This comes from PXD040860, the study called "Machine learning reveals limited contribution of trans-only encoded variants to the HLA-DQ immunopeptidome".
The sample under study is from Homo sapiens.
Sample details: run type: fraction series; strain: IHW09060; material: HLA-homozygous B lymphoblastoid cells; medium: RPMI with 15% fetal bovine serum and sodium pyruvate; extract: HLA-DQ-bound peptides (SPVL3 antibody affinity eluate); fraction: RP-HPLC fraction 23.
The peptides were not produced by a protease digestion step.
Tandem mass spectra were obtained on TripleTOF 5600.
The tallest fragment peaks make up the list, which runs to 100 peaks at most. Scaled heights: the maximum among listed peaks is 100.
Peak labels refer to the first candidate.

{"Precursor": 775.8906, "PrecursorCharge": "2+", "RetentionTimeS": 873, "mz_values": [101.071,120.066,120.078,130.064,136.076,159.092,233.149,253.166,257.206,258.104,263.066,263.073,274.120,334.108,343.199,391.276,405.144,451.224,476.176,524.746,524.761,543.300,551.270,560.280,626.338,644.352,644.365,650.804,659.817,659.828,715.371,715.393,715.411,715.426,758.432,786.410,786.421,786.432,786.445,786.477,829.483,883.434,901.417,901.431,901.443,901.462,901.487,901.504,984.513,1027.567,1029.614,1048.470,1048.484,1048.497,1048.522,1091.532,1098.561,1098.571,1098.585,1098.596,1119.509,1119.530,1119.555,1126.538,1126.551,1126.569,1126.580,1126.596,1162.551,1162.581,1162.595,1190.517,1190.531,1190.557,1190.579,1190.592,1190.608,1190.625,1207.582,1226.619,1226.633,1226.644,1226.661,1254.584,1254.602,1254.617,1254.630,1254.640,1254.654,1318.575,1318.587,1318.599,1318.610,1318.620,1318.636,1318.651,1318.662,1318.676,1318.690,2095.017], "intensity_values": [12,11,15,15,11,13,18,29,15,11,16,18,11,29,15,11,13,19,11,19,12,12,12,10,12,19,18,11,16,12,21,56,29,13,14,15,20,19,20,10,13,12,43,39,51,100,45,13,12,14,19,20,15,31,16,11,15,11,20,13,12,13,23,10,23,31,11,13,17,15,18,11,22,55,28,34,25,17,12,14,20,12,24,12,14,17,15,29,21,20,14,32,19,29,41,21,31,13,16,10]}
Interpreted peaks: 101.071: imm. Q, 120.066: y1, 159.092: imm. W, 233.149: y2, 253.166: b2-NH3, 258.104: int. AAD, 334.108: int. ADM(ox), 343.199: y3-H2O, 405.144: int. AADM(ox), 451.224: b8²⁺, 524.746: b9²⁺, 543.300: b4, 551.270: b10-H2O²⁺, 560.280: b10²⁺, 626.338: b5-H2O, 644.352: b5, 650.804: b12-H2O²⁺, 659.817: b12²⁺, 715.393: b6, 758.432: a7, 786.421: b7, 883.434: b8-H2O, 901.462: b8, 1048.484: b9, 1091.532: a10, 1119.530: b10, 1126.569: b11-CH4SO, 1162.581: a11, 1190.557: b11, 1254.617: b12-CH4SO, 1318.620: b12
Rank 1: LRSWTAADM(ox)AAQIT (firm, 99%)
Modifications: oxidation on M9
Chemical formula: C66H107N19O22S
Monoisotopic mass: 1549.7559 Da
Error: +6.9 ppm
Share of listed intensity explained: 34%
Bonds covered: 10 of 13
Residues the ladder does not order: L1-W4